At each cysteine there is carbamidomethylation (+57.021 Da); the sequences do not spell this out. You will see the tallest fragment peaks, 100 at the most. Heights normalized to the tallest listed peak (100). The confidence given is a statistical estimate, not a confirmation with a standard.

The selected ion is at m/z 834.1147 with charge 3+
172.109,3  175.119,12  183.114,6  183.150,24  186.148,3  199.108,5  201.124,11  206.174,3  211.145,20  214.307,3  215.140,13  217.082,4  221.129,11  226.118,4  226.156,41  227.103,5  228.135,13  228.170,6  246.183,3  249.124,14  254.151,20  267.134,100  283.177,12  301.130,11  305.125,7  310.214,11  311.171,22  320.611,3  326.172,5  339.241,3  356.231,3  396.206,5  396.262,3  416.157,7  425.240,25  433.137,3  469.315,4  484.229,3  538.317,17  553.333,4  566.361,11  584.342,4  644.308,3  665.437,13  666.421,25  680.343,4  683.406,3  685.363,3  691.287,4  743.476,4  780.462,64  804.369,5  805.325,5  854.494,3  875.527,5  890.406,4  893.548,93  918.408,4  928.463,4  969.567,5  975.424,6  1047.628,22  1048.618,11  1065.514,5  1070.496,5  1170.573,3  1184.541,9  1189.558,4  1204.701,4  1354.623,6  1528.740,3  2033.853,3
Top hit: AGVKPIVDLPGVGLNFQDHYLTF, 99%
Molecular formula: C118H178N28O32
Precursor error: +2.4 ppm
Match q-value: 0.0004
From protein: Glucose-methanol-choline oxidoreductase N-terminal domain-containing protein (SMACR_06860, A0A8S8Z9Q7)
Protein positions: 291-313
Taxon: Sordaria macrospora
Measured neutral mass: 2499.322 Da
Fragment matches: internal PI-CO = 183.150 | internal PI = 211.145 | internal LT = 215.140 | internal KP = 226.156 | b3 = 228.135 | internal VK = 228.170 | y2-H2O = 249.124 | internal PGV = 254.151 | y2 = 267.134 | internal HY = 301.130 | internal PIV = 310.214 | internal PGVG = 311.171 | internal DLP = 326.172 | internal KPI = 339.241 | b4 = 356.231 | internal DHY = 416.157 | internal PIVD = 425.240 | b7 = 665.437 | y5 = 680.343 | b8 = 780.462 | b9 = 893.548 | b11 = 1047.628 | y8 = 1070.496 | y9 = 1184.541

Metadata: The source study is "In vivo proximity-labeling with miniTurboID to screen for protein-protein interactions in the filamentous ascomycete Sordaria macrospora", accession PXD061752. The sample is from Sordaria macrospora. Conditions of this sample: material: mycelium, biotin affinity-enriched proteins; medium: Biomalt maize medium. Cleaved with trypsin. MS/MS acquired on Q Exactive HF. These are deconvoluted peaks, so an ion of higher charge, the precursor included, can appear at its 1+ m/z.